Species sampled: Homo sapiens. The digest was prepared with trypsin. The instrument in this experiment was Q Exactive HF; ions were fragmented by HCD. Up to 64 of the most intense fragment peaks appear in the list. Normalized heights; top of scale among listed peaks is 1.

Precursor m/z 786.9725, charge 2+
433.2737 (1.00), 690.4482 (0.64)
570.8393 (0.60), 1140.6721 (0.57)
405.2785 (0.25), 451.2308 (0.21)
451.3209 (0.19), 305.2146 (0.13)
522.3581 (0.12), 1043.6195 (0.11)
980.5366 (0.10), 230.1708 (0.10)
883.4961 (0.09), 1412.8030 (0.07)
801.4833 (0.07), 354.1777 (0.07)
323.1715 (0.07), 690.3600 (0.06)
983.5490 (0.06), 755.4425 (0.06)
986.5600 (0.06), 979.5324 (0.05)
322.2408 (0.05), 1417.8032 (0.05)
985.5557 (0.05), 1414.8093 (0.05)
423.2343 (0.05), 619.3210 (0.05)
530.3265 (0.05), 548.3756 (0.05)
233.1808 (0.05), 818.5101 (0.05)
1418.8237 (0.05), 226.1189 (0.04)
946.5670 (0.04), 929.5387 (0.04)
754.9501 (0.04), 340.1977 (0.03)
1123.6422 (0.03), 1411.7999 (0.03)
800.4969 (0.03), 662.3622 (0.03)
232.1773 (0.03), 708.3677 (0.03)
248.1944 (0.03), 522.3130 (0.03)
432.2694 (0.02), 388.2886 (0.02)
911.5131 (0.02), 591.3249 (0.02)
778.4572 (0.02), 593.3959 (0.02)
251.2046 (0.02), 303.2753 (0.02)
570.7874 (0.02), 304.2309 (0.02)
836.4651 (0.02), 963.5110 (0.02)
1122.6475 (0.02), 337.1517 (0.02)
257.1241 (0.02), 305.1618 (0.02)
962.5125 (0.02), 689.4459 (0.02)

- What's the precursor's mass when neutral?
  1571.930 Da, calculated as (m/z − 1.00728) × 2.

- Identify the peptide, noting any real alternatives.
  (tmtpro)-QPPQQPAAK(tmtpro)
Confidence in the match: very strong, 99%

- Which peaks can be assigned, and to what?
  451.3209,y1
522.3581,y2
593.3959,y3
690.4482,y4
818.5101,y5
946.5670,y6
1043.6195,y7
522.3130,y7^2
1140.6721,y8
570.8393,y8^2
433.2737,b1
530.3265,b2
755.4425,b4
883.4961,b5
801.4833,y5-NH3
929.5387,y6-NH3
1123.6422,y8-NH3
405.2785,a1
778.4572,parent-NH3^2
226.1189,internal PQ
257.1241,internal QQ
323.1715,internal PPQ
354.1777,internal PQQ
451.2308,internal PPQQ
619.3210,internal PPQQPA
305.2146,cleaved tag

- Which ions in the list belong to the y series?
  y1, y2, y3, y4, y5, y6, y7 and y8.

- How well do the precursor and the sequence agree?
  Compared with the calculated m/z (786.9713), the error amounts to +1.5 ppm.

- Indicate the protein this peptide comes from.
  Coiled-coil domain-containing protein 86 (CCDC86, Q9H6F5), residues 351 to 359.